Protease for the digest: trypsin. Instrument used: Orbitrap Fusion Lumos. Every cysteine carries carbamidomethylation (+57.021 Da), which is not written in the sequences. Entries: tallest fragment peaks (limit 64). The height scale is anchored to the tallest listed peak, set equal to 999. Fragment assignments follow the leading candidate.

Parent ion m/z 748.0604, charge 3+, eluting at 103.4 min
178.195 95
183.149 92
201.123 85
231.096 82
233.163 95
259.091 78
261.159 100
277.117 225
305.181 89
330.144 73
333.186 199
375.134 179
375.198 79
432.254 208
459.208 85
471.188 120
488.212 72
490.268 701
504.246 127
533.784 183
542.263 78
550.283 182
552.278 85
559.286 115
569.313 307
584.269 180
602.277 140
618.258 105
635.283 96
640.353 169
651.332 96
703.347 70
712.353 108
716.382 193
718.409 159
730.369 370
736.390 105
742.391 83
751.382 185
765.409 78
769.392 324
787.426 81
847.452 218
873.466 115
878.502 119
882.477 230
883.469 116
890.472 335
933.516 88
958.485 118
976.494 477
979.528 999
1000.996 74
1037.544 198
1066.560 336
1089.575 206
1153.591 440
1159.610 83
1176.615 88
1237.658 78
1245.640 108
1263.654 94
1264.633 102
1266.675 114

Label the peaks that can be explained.
201.123 (int TV), 231.096 (int ET), 233.163 (int LF-CO), 259.091 (int EE), 261.159 (int LF), 277.117 (int FE), 333.186 (y3), 432.254 (y4), 459.208 (int ETVE), 490.268 (y9++), 533.784 (y10++), 569.313 (y5), 640.353 (y6), 718.409 (b6), 751.382 (y7-H2O), 769.392 (y7), 847.452 (b7), 882.477 (y8), 958.485 (b8-H2O), 976.494 (b8), 979.528 (y9), 1000.996 (y18++), 1066.560 (y10), 1089.575 (b9), 1153.591 (y11), 1176.615 (b10), 1245.640 (b11-H2O), 1266.675 (y12)

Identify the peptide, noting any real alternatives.
KLFETVEELSSPLT[Formyl]AHVTGR (90%)

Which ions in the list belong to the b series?
b6, b7, b8, b9 and b10.